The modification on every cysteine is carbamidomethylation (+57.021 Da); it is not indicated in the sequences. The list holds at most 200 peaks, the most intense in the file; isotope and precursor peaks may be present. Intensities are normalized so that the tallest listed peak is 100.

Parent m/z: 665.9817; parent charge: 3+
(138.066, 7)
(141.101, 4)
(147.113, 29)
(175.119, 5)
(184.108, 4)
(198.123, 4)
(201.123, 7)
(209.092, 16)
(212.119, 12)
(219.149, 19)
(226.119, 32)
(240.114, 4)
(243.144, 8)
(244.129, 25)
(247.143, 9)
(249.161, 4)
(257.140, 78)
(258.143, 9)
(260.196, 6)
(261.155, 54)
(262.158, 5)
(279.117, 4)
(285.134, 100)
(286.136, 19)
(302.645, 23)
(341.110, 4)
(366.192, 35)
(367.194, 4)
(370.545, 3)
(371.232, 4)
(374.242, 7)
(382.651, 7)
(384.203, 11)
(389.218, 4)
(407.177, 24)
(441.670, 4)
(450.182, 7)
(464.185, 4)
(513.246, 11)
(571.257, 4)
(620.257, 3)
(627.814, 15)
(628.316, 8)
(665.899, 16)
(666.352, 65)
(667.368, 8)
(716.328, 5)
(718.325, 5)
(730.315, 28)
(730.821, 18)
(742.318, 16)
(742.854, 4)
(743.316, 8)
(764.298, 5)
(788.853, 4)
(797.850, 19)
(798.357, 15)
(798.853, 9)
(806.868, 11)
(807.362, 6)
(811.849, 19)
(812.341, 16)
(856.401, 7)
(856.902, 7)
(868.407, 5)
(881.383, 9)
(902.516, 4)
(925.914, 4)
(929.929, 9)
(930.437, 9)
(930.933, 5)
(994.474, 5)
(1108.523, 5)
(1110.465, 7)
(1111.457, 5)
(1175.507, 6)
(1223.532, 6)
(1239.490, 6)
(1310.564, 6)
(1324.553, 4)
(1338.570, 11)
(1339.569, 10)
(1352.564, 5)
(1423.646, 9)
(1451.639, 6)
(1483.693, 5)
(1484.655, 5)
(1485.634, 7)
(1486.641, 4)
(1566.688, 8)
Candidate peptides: {"HFVEGGDFGNRENYINK": 0.99}
Modified residues: none | Monoisotopic mass: 1994.9235 Da | Explained intensity: 58% | Protein match: Large ribosomal subunit protein uL30 (EmuJ_001122900, A0A068YJL4) | Organism: Echinococcus multilocularis | Neutral mass: 1994.923 Da | Stretches of unproven order: G5-D7, F8-N13
Ions assigned: 147.113 y1, 261.155 y2, 374.242 y3, 627.814 y10^2+, 1483.693 y13, 806.868 y14^2+, 856.401 y15^2+, 929.929 y16^2+, 285.134 b2, 384.203 b3, 513.246 b4, 742.318 b7, 730.315 b13^2+, 811.849 b14^2+, 868.407 b15^2+, 243.144 y2-H2O, 244.129 y2-NH3, 797.850 y14-H2O^2+, 366.192 b3-H2O, 257.140 a2, 219.149 internal-FV-CO, 247.143 internal-FV, 258.143 a2 iso1, 262.158 y2 iso1, 286.136 b2 iso1, 367.194 b3-H2O iso1, 628.316 y10^2+ iso1, 730.821 b13^2+ iso1, 743.316 b7 iso1, 798.357 y14-H2O^2+ iso1, 798.853 y14-H2O^2+ iso2, 807.362 y14^2+ iso1, 856.902 y15^2+ iso1, 930.437 y16^2+ iso1, 930.933 y16^2+ iso2

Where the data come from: Species sampled: Echinococcus multilocularis. Protease for the digest: trypsin. Frag. method: HCD.